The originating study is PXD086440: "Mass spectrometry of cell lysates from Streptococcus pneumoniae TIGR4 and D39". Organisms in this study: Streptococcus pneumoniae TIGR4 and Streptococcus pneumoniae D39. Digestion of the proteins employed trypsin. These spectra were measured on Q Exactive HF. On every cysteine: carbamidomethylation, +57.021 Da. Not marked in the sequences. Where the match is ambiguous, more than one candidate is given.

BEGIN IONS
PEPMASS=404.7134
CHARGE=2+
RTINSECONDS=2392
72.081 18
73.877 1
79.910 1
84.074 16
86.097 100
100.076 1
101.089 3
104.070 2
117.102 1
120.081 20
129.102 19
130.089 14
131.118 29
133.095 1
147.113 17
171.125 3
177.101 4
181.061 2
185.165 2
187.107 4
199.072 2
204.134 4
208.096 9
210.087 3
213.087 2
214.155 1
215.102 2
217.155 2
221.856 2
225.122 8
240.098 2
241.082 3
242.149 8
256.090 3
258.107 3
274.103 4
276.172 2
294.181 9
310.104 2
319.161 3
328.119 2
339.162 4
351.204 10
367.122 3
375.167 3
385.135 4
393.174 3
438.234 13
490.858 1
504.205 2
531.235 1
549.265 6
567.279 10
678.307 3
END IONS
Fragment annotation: 147.113 -> y1, 294.181 -> y2, 351.204 -> y3, 438.234 -> y4, 567.279 -> y5, 242.149 -> b2, 129.102 -> y1-H2O, 130.089 -> y1-NH3, 276.172 -> y2-H2O, 549.265 -> y5-H2O, 678.307 -> y6-NH3, 339.162 -> y6-H2O^2+, 225.122 -> b2-NH3, 214.155 -> a2, 240.098 -> int(QE-H2O), 258.107 -> int(QE), 274.103 -> int(ESG), 86.097 -> immonium L/I, 120.081 -> immonium F
Best hit: LQESGFK
Reliability: near certain
PTMs: none
Formula: C36H57N9O12
Monoisotopic mass: 807.4127 Da
Share of listed intensity explained: 64%
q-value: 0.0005
Protein match: UDP-N-acetylglucosamine 2-epimerase (cps4L, A0A0H2UNJ4)
Protein positions: 260-266
Observed mass: 807.412 Da
Stretches of unproven order: L1-Q2